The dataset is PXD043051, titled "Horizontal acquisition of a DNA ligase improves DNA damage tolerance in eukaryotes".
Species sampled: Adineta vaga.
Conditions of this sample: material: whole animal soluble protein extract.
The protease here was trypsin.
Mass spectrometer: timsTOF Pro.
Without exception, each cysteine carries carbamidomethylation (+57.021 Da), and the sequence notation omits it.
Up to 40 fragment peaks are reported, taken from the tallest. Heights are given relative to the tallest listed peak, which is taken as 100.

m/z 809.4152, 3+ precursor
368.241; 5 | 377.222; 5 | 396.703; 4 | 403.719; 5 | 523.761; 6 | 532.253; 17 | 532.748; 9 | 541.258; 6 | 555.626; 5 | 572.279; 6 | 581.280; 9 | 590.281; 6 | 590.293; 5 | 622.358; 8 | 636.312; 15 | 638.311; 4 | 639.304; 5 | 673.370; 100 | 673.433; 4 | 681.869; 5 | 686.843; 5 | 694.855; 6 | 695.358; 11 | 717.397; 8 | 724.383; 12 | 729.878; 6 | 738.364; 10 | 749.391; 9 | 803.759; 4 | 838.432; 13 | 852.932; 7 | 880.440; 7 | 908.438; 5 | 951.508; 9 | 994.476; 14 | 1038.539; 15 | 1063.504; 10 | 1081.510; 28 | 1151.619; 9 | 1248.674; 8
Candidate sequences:
#1 SSNPHILMNSPPISLNPFWFK - firm, 99%
Molecular formula: C114H168N28O29S; Theoretical neutral mass: 2425.2253 Da; Precursor mass error: -0.6 ppm; Share of listed intensity explained: 77%; Precursor neutral mass: 2425.224 Da; Order taken from the database: S1-I6, P17-K21
Peak annotations:
| m/z | ion |
|---|---|
| 532.253 | b10-18(2+) |
| 532.748 | b10-17(2+) |
| 541.258 | b10(2+) |
| 581.280 | b11-17(2+) |
| 622.358 | int PPISLN |
| 636.312 | b6 |
| 638.311 | b12(2+) |
| 673.370 | y11(2+) |
| 694.855 | b13(2+) |
| 695.358 | b13(2+) M+1 |
| 724.383 | y5 |
| 738.364 | b14(2+) |
| 749.391 | b7 |
| 838.432 | y6 |
| 880.440 | b8 |
| 951.508 | y7 |
| 994.476 | b9 |
| 1038.539 | y8 |
| 1063.504 | b10-18 |
| 1081.510 | b10 |
| 1151.619 | y9 |
| 1248.674 | y10 |